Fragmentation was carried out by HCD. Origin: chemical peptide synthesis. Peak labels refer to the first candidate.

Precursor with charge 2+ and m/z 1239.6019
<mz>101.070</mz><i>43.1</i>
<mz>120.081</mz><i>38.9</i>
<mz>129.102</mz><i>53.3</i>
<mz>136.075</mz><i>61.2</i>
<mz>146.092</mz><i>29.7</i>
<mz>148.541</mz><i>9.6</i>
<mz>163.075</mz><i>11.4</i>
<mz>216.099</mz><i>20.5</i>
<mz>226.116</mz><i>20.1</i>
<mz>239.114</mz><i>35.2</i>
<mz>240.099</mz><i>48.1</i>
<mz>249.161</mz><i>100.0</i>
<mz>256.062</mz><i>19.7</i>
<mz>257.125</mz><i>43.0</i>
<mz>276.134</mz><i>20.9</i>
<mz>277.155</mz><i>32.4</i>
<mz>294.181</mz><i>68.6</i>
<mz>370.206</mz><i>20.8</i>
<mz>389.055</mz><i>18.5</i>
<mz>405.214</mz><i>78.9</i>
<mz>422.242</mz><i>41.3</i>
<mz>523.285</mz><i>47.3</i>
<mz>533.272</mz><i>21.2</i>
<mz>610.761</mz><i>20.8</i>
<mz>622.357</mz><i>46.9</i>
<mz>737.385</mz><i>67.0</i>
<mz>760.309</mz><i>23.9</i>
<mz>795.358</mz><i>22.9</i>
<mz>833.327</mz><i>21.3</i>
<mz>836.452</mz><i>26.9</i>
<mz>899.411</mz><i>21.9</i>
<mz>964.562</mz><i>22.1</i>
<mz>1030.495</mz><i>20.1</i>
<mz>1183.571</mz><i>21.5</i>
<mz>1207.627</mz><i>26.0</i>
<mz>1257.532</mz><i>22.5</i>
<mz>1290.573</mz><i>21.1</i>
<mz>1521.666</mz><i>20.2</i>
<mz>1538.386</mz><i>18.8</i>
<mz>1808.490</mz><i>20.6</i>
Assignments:
294.181 → y2
422.242 → y3
523.285 → y4
622.357 → y5
737.385 → y6
836.452 → y7
1207.627 → y10
277.155 → b2
405.214 → b3
533.272 → b4
129.102 → y1-H2O
249.161 → a2
216.099 → NT internal
257.125 → QQ internal
276.134 → QF internal
370.206 → LQQ internal
101.070 → Imm-Q
120.081 → Imm-F
136.075 → Imm-Y
Sequence: YLQQFNTNFDENKVDVTQFK (near certain, 99%)
Molecular formula: C112H164N28O36 | Precursor error: +1.2 ppm | Residues whose order the peaks leave open: Y1-L2, F5-D10, E11-K13, F19-K20